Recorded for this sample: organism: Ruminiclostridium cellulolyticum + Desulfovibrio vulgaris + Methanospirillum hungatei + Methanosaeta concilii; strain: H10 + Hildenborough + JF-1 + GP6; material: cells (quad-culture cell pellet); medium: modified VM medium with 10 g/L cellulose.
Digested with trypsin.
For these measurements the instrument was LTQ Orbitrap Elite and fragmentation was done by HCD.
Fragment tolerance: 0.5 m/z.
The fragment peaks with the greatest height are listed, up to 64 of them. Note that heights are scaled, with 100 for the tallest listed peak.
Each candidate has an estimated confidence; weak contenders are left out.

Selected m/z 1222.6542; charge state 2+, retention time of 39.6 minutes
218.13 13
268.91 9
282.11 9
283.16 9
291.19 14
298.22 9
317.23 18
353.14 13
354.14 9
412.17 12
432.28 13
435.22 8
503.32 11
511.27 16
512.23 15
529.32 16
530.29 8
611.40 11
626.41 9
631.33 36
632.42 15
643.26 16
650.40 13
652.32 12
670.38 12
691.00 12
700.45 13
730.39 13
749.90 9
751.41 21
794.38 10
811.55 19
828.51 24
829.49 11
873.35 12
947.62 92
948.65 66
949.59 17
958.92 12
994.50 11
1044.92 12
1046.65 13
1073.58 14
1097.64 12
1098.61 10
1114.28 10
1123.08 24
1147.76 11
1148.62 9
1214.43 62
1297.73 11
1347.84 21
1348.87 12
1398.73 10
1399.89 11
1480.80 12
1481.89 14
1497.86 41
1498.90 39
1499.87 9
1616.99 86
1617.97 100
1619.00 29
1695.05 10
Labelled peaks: y2 +AK 218.13, y3 +V 317.23, y4 +D 432.28, y5 +A 503.32, y6 +F 650.40, y7 +T 751.41, y9 +PV 947.62, y10 +V 1046.65, y11 +T 1147.76, y13 +TV 1347.84, y16 +PGD 1616.99, b6 529.32, b7 +N 643.26, b8 +G 700.45, b9 +K 828.51, b12 +PGD 1097.64, b14 +TV 1297.73, b15 +T 1398.73, b16 +V 1497.86, b6-18 511.27, b7-17 626.41, b9-17 811.55, b16-17 1480.80, b9 M+1 829.49, y9 M+1 948.65, b12 M+1 1098.61, y11 M+1 1148.62, y13 M+1 1348.87, b15 M+1 1399.89, b16-17 M+1 1481.89, b16 M+1 1498.90, y16 M+1 1617.97
Peptide: VTVGTANGKPGDTVTVPVTFADVAK, probability 0.99
Molecular formula: C108H178N28O36
Calculated mass: 2443.2959 Da
Precursor error: -0.8 ppm
Matched intensity: 62%
Bond coverage: 14 of 24
From protein: Cellulosome anchoring protein cohesin region (Ccel_0728, B8I7V0)
Species: Ruminiclostridium cellulolyticum
Neutral mass: 2443.294 Da
Residues whose order the peaks leave open: V1-A6, P10-D12, T13-V14, P17-V18, A24-K25